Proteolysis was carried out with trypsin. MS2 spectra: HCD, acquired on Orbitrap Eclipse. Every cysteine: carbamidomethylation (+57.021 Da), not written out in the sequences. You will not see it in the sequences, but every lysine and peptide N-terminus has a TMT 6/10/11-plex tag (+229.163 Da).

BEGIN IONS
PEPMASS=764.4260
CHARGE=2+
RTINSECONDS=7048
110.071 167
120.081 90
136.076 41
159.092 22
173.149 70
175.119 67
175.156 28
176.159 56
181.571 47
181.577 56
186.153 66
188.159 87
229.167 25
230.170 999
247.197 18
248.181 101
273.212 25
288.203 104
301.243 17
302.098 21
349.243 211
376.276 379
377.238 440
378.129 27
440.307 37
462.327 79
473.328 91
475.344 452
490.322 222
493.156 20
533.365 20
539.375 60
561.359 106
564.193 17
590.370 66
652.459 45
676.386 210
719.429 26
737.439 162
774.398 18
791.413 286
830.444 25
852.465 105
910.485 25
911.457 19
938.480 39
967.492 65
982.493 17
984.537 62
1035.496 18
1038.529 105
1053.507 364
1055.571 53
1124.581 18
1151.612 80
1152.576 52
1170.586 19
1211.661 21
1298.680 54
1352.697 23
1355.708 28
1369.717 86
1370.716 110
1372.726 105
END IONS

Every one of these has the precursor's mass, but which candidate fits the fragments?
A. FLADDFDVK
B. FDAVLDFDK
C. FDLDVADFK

FLADDFDVK, choice A.

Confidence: 0.99
Fragment annotation:
immonium F: 120.081
cleaved tag: 230.170
int(ADD): 302.098
a1: 349.243
y1: 376.276
b1: 377.238
int(DDF): 378.129
a2: 462.327
y2: 475.344
b2: 490.322
int(DDFD): 493.156
a3: 533.365
b3: 561.359
y3: 590.370
b4: 676.386
y4-18: 719.429
y4: 737.439
b5: 791.413
y5: 852.465
a6: 910.485
b6: 938.480
y6: 967.492
b7-18: 1035.496
y7: 1038.529
b7: 1053.507
a8: 1124.581
y8: 1151.612
b8: 1152.576